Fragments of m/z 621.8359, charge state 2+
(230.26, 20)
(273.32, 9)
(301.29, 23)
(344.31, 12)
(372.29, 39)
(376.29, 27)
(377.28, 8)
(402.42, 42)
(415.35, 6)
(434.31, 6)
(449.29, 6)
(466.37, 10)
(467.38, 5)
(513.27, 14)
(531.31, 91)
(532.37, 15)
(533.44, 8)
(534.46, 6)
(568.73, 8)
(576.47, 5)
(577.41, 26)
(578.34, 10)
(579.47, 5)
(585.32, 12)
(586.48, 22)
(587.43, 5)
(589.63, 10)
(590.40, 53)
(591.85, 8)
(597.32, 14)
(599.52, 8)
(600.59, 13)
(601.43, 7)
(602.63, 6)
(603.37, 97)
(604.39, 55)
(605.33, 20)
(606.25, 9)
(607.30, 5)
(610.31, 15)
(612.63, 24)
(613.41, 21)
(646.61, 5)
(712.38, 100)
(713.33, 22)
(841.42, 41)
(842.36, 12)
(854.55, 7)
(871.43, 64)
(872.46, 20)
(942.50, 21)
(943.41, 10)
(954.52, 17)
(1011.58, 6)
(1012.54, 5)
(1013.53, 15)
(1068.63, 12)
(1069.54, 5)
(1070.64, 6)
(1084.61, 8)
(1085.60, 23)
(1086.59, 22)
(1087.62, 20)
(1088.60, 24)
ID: [TMT6plex]-AAPQDELGGR 99%
Modifications: a TMT 6/10/11-plex tag on the N-terminus | Chemical formula: C49[13C]4H88N15[15N]O18 | Cleavages seen: 8 of 9 | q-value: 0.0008 | Measured neutral mass: 1241.657 Da | Order taken from the database: P3-Q4
Fragment assignments:
(230.26, 20) = n/a
(273.32, 9) = a1
(301.29, 23) = b1
(344.31, 12) = a2
(372.29, 39) = b2
(376.29, 27) = n/a
(377.28, 8) = n/a
(402.42, 42) = y4
(415.35, 6) = n/a
(434.31, 6) = n/a
(449.29, 6) = n/a
(466.37, 10) = n/a
(467.38, 5) = n/a
(513.27, 14) = y5-H2O
(531.31, 91) = y5
(532.37, 15) = y5+i
(533.44, 8) = n/a
(534.46, 6) = n/a
(568.73, 8) = n/a
(576.47, 5) = n/a
(577.41, 26) = n/a
(578.34, 10) = n/a
(579.47, 5) = n/a
(585.32, 12) = n/a
(586.48, 22) = n/a
(587.43, 5) = n/a
(589.63, 10) = n/a
(590.40, 53) = n/a
(591.85, 8) = n/a
(597.32, 14) = b4
(599.52, 8) = n/a
(600.59, 13) = n/a
(601.43, 7) = n/a
(602.63, 6) = n/a
(603.37, 97) = n/a
(604.39, 55) = n/a
(605.33, 20) = n/a
(606.25, 9) = n/a
(607.30, 5) = n/a
(610.31, 15) = n/a
(612.63, 24) = n/a
(613.41, 21) = n/a
(646.61, 5) = n/a
(712.38, 100) = b5
(713.33, 22) = b5+i
(841.42, 41) = b6
(842.36, 12) = b6+i
(854.55, 7) = y8-NH3
(871.43, 64) = y8
(872.46, 20) = y8+i
(942.50, 21) = y9
(943.41, 10) = y9+i
(954.52, 17) = b7
(1011.58, 6) = b8
(1012.54, 5) = b8+i
(1013.53, 15) = n/a
(1068.63, 12) = b9
(1069.54, 5) = b9+i
(1070.64, 6) = n/a
(1084.61, 8) = n/a
(1085.60, 23) = n/a
(1086.59, 22) = n/a
(1087.62, 20) = n/a
(1088.60, 24) = n/a

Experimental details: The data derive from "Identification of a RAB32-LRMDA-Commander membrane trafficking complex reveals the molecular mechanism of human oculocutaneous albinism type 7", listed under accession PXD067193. Organism(s): Homo sapiens. GFP-trap pulldowns from stably transduced cells; on-bead reduction, alkylation, trypsin digestion; TMT 10plex/TMTpro16 labelling, pooling, high-pH RP fractionation; nano-LC Orbitrap Fusion SPS-MS3 data-dependent acquisition; Proteome Discoverer quantification. Experimental condition: material: GFP-trap pulldown from cultured cells; treatment: GFP-trap pull-down; method: TMT 10plex, high-pH fractionated, SPS-MS3, Proteome Discoverer result file. Digestion: trypsin. Peptide fragmentation: CID. Fragment tolerance: 0.5 m/z.